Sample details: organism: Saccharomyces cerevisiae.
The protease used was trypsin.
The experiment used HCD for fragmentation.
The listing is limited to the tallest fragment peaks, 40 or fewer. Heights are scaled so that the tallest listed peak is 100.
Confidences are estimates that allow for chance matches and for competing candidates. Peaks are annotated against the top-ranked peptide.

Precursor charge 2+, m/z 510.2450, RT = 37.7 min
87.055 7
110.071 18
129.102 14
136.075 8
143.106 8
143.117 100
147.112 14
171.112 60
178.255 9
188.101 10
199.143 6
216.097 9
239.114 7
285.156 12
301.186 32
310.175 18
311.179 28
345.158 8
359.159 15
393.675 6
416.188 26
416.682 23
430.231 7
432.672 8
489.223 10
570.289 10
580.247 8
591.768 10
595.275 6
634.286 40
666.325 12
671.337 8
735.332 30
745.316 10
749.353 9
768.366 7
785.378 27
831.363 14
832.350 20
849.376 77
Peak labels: y1 (147.112), y3 (301.186), y4 (430.231), y6 (634.286), y7 (735.332), y8 (849.376), b2 (171.112), b3 (285.156), y1-H2O (129.102), y6-CH4SO (570.289), y7-CH4SO (671.337), y8-CH4SO (785.378), y8-H2O (831.363), y8-NH3 (832.350), y8-H2O++ (416.188), y8-NH3++ (416.682), a2 (143.117), internal-NT-CO (188.101), internal-NT (216.097), N immonium (87.055)
Ranking:
  AVNTGM(+15.99)EPGK (confidence 99%)
Calculated mass: 1018.4753 Da
Bond coverage: 6 of 9